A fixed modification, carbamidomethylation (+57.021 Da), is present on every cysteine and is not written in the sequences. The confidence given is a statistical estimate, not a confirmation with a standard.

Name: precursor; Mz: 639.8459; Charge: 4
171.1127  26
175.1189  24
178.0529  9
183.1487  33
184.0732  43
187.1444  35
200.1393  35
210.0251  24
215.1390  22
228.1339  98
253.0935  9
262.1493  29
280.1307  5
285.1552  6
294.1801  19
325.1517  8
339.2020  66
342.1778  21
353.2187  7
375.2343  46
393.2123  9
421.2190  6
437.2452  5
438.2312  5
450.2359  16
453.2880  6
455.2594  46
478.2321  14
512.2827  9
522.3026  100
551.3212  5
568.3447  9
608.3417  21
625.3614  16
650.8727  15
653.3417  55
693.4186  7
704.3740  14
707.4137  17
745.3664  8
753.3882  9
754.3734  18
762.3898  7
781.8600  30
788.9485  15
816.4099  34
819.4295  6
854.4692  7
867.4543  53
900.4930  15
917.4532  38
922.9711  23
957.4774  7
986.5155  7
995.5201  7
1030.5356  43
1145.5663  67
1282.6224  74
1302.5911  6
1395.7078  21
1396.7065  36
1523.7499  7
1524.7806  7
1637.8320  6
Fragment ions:
175.1189 → y1
262.1493 → y2
375.2343 → y3
522.3026 → y4
653.3417 → y5
816.4099 → y6
917.4532 → y7
1030.5356 → y8
1145.5663 → y9
1282.6224 → y10
1395.7078 → y11
1523.7499 → y12
762.3898 → y12++
867.4543 → y14++
228.1339 → b2
455.2594 → b4
568.3447 → b5
625.3614 → b6
753.3882 → y12-H2O++
437.2452 → b4-H2O
438.2312 → b4-NH3
551.3212 → b5-NH3
608.3417 → b6-NH3
200.1393 → a2
171.1127 → internal LG
187.1444 → internal LT-CO
215.1390 → internal LT
253.0935 → internal HD
285.1552 → internal NLG
339.2020 → internal PIQ
342.1778 → internal NLN
704.3740 → internal PIQIHD
1396.7065 → y11 isotope
Proposed sequence: INLNLGPTPIQIHDLTYMFLSR
Estimated probability: 0.98
Precursor error: -1.0 ppm
Bonds covered: 17 of 21
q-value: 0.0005
Stretches of unproven order: I1-N2, L3-N4, P7-T8, P9-I10

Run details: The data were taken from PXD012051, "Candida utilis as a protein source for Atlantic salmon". Taxonomy: Salmo salar. Conditions of this sample: material: blood plasma. Digested with trypsin. Spectrometer: Q Exactive.